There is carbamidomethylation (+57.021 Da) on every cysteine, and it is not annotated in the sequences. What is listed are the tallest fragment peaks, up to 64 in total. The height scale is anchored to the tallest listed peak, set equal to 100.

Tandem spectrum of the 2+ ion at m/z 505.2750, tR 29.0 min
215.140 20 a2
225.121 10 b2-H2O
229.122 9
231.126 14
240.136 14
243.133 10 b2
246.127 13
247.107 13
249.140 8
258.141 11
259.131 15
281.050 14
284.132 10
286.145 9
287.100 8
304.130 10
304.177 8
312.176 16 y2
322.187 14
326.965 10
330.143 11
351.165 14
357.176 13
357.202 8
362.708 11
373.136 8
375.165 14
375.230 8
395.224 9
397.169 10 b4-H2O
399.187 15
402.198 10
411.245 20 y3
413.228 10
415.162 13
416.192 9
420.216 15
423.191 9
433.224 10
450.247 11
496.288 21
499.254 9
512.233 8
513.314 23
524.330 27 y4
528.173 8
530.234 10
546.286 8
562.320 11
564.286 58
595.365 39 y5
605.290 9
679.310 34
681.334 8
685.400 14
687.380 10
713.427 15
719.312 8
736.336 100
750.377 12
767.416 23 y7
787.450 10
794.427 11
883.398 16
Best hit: ELGDALVHR (firm)
Calculated mass: 1008.5352 Da
Matched intensity: 18%
Apparently also in the isolation window: GAFGDNQFR/2 at m/z 506.24, with 322.187 -> y2, 450.247 -> y3, 564.286 -> y4, 679.310 -> y5, 736.336 -> y6, 883.398 -> y7

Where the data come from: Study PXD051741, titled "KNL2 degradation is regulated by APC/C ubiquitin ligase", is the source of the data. The sample is from Arabidopsis thaliana. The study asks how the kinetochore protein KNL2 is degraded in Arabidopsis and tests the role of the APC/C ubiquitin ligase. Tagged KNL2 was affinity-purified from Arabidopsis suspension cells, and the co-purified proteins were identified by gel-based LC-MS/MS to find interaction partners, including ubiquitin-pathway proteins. Recorded for this sample: extract: IgG bead affinity purification, in-gel tryptic digest. The digestion used trypsin. Acquisition instrument: maXis.